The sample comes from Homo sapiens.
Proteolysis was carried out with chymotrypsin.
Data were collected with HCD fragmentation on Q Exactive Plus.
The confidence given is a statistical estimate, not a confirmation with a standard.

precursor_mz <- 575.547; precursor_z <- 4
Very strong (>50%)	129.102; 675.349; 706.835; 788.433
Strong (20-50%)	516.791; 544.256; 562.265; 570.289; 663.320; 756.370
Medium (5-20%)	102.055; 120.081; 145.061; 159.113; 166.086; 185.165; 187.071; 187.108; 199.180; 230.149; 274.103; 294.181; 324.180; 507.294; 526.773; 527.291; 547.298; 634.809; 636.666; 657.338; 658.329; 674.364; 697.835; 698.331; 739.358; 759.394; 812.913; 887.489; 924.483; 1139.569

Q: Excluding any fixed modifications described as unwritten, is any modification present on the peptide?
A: No, none to report.

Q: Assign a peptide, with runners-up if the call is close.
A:
#1 KMSQSIIVSGESGAGKTENTKF, 0.99

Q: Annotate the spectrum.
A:
  102.06 imm. E
  120.08 imm. F
  145.06 internal SG
  159.11 internal VS-CO
  166.09 y1+
  187.07 internal GE
  187.11 internal VS
  230.15 internal KT
  274.10 internal SGE
  294.18 y2+
  526.77 y10++
  544.26 b5-H2O+
  562.27 b5+
  570.29 y11++
  634.81 y12++
  657.34 b6-H2O+
  658.33 b6-NH3+
  663.32 y13++
  675.35 b6+
  697.84 y14-H2O++
  698.33 y14-H2O++ iso1
  706.84 y14++
  739.36 y6+
  756.37 y15++
  788.43 b7+
  812.91 y16++
  924.48 y8+
  1139.57 y11+

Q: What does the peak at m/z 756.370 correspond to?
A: The peak at m/z 756.370 comes from y15++, that is, the last 15 residues (VSGESGAGKTENTKF), charge 2+.